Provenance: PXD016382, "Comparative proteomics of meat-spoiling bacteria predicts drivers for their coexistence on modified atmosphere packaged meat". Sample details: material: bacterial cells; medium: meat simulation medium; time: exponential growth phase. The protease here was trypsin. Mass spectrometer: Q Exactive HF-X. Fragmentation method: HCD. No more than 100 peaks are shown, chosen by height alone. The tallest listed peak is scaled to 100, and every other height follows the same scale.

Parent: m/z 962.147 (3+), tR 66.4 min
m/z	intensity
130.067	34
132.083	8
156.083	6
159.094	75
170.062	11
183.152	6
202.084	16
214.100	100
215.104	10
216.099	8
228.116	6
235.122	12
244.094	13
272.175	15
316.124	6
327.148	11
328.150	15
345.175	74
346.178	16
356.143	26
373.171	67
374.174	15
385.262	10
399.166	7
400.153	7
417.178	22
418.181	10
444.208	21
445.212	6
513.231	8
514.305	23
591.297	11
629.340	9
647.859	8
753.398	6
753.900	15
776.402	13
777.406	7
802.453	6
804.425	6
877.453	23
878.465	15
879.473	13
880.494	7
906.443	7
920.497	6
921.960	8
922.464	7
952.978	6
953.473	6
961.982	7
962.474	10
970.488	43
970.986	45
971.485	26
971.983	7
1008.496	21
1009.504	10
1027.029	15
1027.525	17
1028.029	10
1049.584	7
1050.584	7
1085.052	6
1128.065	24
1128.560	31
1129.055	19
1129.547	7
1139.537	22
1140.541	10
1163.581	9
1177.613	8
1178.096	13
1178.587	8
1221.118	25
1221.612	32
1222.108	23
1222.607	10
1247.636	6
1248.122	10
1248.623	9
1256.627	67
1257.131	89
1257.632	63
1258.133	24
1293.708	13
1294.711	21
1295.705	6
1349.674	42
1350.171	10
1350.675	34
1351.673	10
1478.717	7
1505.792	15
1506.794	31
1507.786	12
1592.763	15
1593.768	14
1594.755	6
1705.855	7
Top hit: WWASVSDLPHLNEPIMMTFDELPR (confidence 0.99)
Mods: none; Chemical formula: C132H194N32O37S2; Share of listed intensity explained: 68%; Bond coverage: 18 of 23; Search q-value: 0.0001; From protein: Acyl-CoA synthetase (RAK27_14900, A0AAW9JZ88); Residues: 466-489; Stretches of unproven order: S4-V5, S6-D7, P14-I15, P23-R24
Fragment matches:
imm W 159.094
internal NE-CO 216.099
internal PH 235.122
internal NE 244.094
y2+ 272.175
a2+ 345.175
a2+ 13C 346.178
b2+ 373.171
b2+ 13C 374.174
y3+ 385.262
b3+ 444.208
b3+ 13C 445.212
b4-H2O+ 513.231
y4+ 514.305
internal PHLNE 591.297
y5+ 629.340
y6+ 776.402
y6+ 13C 777.406
y7+ 877.453
y15++ 921.960
y15++ 13C 922.464
y16++ 970.488
y16++ 13C 970.986
y16++ 13C2 971.485
y16++ 13C3 971.983
y8+ 1008.496
y8+ 13C 1009.504
y17++ 1027.029
y17++ 13C 1027.525
y17++ 13C2 1028.029
y19++ 1128.065
y19++ 13C 1128.560
y19++ 13C2 1129.055
y19++ 13C3 1129.547
y9+ 1139.537
y9+ 13C 1140.541
y21++ 1221.118
y21++ 13C 1221.612
y21++ 13C2 1222.108
y21++ 13C3 1222.607
y22-H2O++ 1247.636
y22-NH3++ 1248.122
y22-NH3++ 13C 1248.623
y22++ 1256.627
y22++ 13C 1257.131
y22++ 13C2 1257.632
y22++ 13C3 1258.133
y11+ 1349.674
y11+ 13C 1350.675
y11+ 13C2 1351.673
y12+ 1478.717
y13+ 1592.763
y13+ 13C 1593.768
y14+ 1705.855